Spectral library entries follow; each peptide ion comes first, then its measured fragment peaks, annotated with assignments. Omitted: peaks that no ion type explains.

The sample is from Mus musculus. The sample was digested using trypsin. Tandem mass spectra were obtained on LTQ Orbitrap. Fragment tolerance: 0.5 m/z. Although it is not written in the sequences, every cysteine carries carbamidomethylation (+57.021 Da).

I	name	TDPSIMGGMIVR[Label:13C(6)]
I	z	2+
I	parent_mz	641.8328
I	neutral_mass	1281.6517
533.8 | 100 = y10^2
769.4 | 29 = y7
632.8 | 16 = parent-H2O^2
514.2 | 8 = b5
496.2 | 6 = b5-H2O
581.4 | 6 = y5
1066.5 | 5 = y10
1102.4 | 5 = b11
1003.4 | 4 = b10
890.4 | 4 = b9
882.6 | 4 = y8
969.6 | 3 = y9
393.4 | 3 = y3
627.4 | 3 = b6-H2O
280.2 | 3 = y2
702.4 | 2 = b7
770.4 | 2 = y7 isotope
Match probability: 0.99

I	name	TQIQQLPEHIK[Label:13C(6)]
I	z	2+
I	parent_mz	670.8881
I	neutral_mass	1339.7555
629.3 | 100 = y5
556.2 | 31 = y9^2
1111.5 | 30 = y9
742.3 | 23 = y6
998.4 | 21 = y8
712.5 | 20 = b6
694.3 | 16 = b6-H2O
Match probability: 0.99

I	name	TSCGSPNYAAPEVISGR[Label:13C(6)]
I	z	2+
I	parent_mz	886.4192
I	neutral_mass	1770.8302
763.5 | 100 = y7
834.6 | 45 = y8
1279.9 | 37 = y12
764.5 | 36 = y7 isotope
905.6 | 32 = y9
992.4 | 23 = b10-NH3
1009.4 | 22 = b10
1010.4 | 15 = b10 isotope
835.5 | 15 = y8 isotope
1068.8 | 14 = y10
920.2 | 14 = b9-H2O
991.3 | 13 = b10-H2O
850.3 | 13 = b8-NH3
325.2 | 12 = y3
792.7 | 12 = y15^2
851.1 | 8 = b8-NH3 isotope
993.5 | 8 = b10-NH3 isotope
Match probability: 0.99

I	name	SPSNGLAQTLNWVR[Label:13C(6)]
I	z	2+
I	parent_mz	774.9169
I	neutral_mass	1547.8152
766.1 | 100 = parent-H2O^2
993.4 | 73 = y8
922.3 | 65 = y7
580.4 | 54 = y4
794.3 | 36 = y6
693.3 | 25 = y5
1163.5 | 22 = y10
994.4 | 13 = y8 isotope
969.3 | 13 = b10
539.2 | 11 = b6-NH3
1368.4 | 11 = b13
976.5 | 10 = y8-NH3
639.4 | 10 = y11^2
755.4 | 10 = b8
694.4 | 9 = y5 isotope
795.4 | 8 = y6 isotope
426.2 | 8 = b5-NH3
1277.6 | 8 = y11
Match probability: 0.99